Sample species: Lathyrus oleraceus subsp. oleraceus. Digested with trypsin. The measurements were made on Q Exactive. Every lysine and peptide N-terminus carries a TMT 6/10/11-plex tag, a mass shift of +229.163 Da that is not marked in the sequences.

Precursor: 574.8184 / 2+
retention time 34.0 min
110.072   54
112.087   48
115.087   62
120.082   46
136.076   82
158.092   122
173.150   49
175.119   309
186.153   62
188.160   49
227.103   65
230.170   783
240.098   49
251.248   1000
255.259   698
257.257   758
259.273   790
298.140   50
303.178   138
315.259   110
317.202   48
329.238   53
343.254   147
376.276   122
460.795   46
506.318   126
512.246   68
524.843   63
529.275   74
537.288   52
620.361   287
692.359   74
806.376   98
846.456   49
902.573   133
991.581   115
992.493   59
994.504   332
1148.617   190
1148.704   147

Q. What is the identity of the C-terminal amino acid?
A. Arginine, symbol R.

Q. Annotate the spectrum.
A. y(1) +R (175.119), y(3) +AG (303.178), y(5) +PE (529.275), y(7) +YN (806.376), b(1) +I (343.254), b(2) +Y (506.318), b(3) +N (620.361), b(5) +PE (846.456), y(1)-NH3 (158.092), y(5)-NH3 (512.246), a(1) (315.259), internal PEA (298.140), R-NH3 immonium (112.087), Y immonium (136.076), tag ion (230.170)

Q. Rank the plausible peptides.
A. IYNPEAGR, probability 98%

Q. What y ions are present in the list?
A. y1, y3, y5 and y7.

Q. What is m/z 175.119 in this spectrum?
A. The peak at m/z 175.119 is assigned to y(1), which represents the last residue (R), charge 1+.

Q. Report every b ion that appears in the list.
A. b1, b2, b3 and b5.

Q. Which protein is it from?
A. Legumin A2 (LEGA2, P15838, Pisum sativum), residues 358 to 365 (not unique: other genes encoding it, 6).